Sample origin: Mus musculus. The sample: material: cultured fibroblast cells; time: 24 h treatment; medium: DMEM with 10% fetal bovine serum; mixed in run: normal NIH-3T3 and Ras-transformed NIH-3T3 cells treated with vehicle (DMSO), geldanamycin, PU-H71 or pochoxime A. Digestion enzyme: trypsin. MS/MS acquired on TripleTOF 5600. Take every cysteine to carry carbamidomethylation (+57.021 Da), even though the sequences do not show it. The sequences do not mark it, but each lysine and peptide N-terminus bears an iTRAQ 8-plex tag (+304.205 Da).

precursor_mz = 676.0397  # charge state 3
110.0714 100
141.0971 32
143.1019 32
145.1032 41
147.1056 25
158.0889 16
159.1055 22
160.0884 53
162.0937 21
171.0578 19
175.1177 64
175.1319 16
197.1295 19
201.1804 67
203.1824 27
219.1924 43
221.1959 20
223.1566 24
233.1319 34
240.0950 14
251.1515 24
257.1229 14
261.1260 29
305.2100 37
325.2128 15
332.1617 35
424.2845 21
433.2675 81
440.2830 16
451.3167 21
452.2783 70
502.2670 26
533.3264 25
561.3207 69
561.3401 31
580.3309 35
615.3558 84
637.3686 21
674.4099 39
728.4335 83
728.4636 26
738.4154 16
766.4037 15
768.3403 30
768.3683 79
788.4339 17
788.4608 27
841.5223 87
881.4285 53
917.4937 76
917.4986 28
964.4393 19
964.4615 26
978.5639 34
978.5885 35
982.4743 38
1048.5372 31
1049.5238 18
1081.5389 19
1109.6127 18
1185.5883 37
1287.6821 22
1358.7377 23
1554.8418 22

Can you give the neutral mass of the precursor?
Evaluating 3 × (m/z − 1.00728) gives 2025.097 Da.

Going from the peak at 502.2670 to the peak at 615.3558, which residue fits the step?
Delta = 113.0888; match: leucine or isoleucine (L/I) (residue mass 113.0841).

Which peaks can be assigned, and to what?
{"175.1177": "y1", "502.2670": "y4", "615.3558": "y5", "728.4335": "y6", "841.5223": "y7", "978.5885": "y8", "1109.6127": "y9", "433.2675": "b1", "561.3207": "b2", "674.4099": "b3", "788.4608": "b4", "917.4986": "b5", "1048.5372": "b6", "1185.5883": "b7", "158.0889": "y1-NH3", "788.4339": "y13-H2O++", "533.3264": "a2", "110.0714": "immonium H", "305.2100": "whole tag"}

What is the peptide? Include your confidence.
QQINEMHLLIQQAR
P(correct): 99%
Alternatives: none